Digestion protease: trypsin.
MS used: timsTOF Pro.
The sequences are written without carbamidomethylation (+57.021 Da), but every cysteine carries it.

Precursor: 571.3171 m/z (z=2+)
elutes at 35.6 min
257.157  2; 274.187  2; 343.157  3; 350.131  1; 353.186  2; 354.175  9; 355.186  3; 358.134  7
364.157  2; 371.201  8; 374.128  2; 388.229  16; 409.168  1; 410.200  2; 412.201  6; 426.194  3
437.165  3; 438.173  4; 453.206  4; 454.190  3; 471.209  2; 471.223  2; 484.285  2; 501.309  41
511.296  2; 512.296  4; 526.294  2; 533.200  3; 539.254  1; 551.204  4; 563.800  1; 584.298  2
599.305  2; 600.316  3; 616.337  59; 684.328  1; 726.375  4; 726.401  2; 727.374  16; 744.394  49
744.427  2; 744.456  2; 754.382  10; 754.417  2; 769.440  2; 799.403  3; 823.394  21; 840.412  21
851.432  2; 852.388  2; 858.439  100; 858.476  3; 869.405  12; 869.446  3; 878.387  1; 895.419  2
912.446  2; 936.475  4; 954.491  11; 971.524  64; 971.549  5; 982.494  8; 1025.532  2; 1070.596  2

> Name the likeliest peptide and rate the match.
1. AVLNQDINVR (secure)

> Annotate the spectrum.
{"274.19": "y2", "388.23": "y3", "501.31": "y4", "616.34": "y5", "744.39": "y6", "858.44": "y7", "971.52": "y8", "1070.60": "y9", "526.29": "b5", "754.42": "b7", "257.16": "y2-NH3", "371.20": "y3-NH3", "484.29": "y4-NH3", "599.31": "y5-NH3", "726.40": "y6-H2O", "727.37": "y6-NH3", "954.49": "y8-NH3", "851.43": "b8-NH3", "358.13": "NQD internal"}